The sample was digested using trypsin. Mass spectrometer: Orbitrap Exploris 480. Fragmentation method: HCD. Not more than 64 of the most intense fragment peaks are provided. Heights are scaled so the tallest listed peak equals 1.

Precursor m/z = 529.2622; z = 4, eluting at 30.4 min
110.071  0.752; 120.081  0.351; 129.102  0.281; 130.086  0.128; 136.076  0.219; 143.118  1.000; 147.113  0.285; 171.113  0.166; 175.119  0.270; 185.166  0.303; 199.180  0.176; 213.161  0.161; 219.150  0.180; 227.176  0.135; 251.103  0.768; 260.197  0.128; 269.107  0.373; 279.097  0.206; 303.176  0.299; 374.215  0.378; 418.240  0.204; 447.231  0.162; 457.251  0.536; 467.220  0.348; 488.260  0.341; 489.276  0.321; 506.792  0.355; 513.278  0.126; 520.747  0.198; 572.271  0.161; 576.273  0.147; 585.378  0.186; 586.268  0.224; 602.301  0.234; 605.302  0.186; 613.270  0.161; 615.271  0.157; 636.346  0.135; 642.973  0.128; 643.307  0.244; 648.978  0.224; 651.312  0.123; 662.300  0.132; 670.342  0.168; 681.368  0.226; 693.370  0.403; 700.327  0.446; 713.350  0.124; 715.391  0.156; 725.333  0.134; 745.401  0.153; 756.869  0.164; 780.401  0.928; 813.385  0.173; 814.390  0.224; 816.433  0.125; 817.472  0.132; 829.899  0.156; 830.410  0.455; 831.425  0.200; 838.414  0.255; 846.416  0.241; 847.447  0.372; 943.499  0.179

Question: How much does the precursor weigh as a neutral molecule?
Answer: M = (m/z − 1.00728) × 4 = 2113.020 Da.

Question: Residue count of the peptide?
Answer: It contains 18 residues.

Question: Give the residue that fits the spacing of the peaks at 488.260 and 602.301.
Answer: Observed difference: 114.041. Matching residue: asparagine (N). Residue mass: 114.043.

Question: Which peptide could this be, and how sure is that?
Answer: GLMHHLTEDHLDLNNAQR
Assignment confidence: very strong, 99%

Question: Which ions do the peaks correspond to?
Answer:
m/z 143.12: a2
m/z 110.07: Imm-H
m/z 830.41: y7
m/z 700.33: b12 2+
m/z 374.22: y3
m/z 467.22: b12 3+
m/z 488.26: y4
m/z 303.18: y2
m/z 175.12: y1
m/z 838.41: y14 2+
m/z 602.30: y5
m/z 586.27: b10 2+
m/z 943.50: y8
m/z 813.39: y7-NH3
m/z 171.11: b2
m/z 756.87: b13 2+
m/z 829.90: y14-NH3 2+
m/z 715.39: y6
m/z 576.27: b5

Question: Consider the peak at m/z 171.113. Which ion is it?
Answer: The m/z 171.113 peak is b2, meaning the first 2 residues (GL), charge 1+.

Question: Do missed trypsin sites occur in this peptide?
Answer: No site was missed.